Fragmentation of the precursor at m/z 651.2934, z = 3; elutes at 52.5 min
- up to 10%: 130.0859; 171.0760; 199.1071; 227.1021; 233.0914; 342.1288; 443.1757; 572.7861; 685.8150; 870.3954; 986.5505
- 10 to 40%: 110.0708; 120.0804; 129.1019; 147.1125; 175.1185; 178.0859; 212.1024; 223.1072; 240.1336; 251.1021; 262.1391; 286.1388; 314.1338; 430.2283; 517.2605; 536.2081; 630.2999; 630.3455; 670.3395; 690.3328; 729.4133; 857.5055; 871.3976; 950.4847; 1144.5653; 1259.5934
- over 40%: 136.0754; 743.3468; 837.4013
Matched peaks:
Imm-Y 136.08
y12++ 743.35
y6 837.40
a2 223.11
y7 950.48
int. TDP 314.13
y5 690.33
y1 175.12
y10 1259.59
y10++ 630.30
Imm-F 120.08
b2 251.10
y9 1144.57
int. PEN(deam)GH 536.21
Imm-H 110.07
b2-H2O 233.09
int. PE 227.10
y9++ 572.79
int. PE-CO 199.11
int. DPE 342.13
int. TDPE 443.18
y11-H2O++ 685.82
Suggested sequence: YSTDPEN(deam)GHIFNC(cam)IQR
Certainty: 99%
Mods: deamidation on N7 and carbamidomethylation on C13
Error: +2.7 ppm
Intensity explained: 66%
Cleavages seen: 8 of 15
Protein match: Glutathione S-transferase 3, mitochondrial (MGST3, O14880)
Neutral mass: 1950.858 Da

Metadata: Species: Homo sapiens. Fragmentation method: HCD.